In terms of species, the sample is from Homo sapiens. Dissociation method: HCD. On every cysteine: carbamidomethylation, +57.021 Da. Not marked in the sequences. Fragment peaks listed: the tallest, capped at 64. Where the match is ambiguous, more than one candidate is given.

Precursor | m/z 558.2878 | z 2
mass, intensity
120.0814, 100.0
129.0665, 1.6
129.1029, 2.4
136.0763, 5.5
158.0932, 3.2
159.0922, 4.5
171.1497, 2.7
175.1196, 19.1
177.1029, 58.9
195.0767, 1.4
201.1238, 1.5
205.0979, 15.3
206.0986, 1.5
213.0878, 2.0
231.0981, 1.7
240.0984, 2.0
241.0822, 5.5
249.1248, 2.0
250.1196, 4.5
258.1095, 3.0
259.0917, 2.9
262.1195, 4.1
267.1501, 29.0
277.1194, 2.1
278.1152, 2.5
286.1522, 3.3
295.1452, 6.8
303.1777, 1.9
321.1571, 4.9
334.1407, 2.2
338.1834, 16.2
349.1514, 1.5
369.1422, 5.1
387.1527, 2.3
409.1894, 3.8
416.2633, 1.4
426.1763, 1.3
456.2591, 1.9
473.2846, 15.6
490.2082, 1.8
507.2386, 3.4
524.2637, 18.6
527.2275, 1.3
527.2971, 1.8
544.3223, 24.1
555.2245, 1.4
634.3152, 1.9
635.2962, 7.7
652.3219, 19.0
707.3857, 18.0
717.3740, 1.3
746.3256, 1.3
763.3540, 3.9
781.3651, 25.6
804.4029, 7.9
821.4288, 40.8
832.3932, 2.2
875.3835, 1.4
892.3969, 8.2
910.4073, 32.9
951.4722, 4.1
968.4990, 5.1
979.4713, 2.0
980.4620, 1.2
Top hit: FFNYAGLQR
Confidence in the match: 0.99
Lower-ranked matches: none in contention
Mods: none
Chemical formula: C53H74N14O13
Theoretical neutral mass: 1114.5560 Da
Explained intensity: 53%
Protein: Beta-glucuronidase (GUSB, P08236)
Protein positions: 208-216
Taxon: Homo sapiens
Peak annotations: imm F (120.0814), int(AG) (129.0665), imm Y (136.0763), y1-NH3+ (158.0932), y1+ (175.1196), int(NY-CO) (250.1196), int(FN) (262.1195), a2+ (267.1501), int(NY) (278.1152), y2-NH3+ (286.1522), b2+ (295.1452), y2+ (303.1777), int(NYA) (349.1514), b3+ (409.1894), y3+ (416.2633), y4-NH3+ (456.2591), y4+ (473.2846), y5-NH3+ (527.2971), y5+ (544.3223), b4-NH3+ (555.2245), y6+ (707.3857), y7-NH3+ (804.4029), y7+ (821.4288), y8-NH3+ (951.4722), y8+ (968.4990)